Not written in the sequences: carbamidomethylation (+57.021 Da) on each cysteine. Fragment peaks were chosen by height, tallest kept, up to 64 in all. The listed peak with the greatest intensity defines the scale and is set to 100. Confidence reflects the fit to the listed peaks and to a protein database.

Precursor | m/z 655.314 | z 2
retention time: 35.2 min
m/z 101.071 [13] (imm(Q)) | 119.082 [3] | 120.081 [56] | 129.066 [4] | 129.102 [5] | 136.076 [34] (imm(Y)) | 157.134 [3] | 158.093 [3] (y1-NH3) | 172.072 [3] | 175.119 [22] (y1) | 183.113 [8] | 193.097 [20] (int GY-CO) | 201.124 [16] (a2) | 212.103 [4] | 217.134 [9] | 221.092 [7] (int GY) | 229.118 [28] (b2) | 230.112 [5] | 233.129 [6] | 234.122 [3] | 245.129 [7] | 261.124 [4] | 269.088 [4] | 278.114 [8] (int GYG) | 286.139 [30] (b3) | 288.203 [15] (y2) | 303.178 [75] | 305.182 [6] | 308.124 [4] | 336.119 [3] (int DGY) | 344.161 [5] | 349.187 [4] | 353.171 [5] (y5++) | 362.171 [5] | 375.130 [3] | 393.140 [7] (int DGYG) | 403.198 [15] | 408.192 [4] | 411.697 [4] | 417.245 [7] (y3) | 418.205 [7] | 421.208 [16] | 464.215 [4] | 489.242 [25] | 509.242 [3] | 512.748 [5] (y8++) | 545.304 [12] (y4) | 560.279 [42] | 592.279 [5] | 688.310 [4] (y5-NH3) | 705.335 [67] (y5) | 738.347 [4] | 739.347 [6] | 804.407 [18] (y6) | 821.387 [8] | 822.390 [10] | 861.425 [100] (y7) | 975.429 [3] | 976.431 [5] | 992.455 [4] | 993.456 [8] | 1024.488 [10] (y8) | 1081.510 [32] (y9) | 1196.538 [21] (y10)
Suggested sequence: LDGYGVCQELR [high, 99%]
Monoisotopic mass: 1308.6132 Da
Intensity explained: 55%
Backbone bonds with an ion: 10 of 10
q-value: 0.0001
From protein: Probable transcriptional regulator ycf27 (slr0947, P74314)
Location: 53-63
Protein's organism: Synechocystis sp.
Precursor neutral mass: 1308.613 Da

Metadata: The sample was obtained from Synechocystis sp. PCC 6803 substr. GT-I. Enzymatic digestion was performed using trypsin. The spectra come from Q Exactive HF, and fragmentation was by HCD.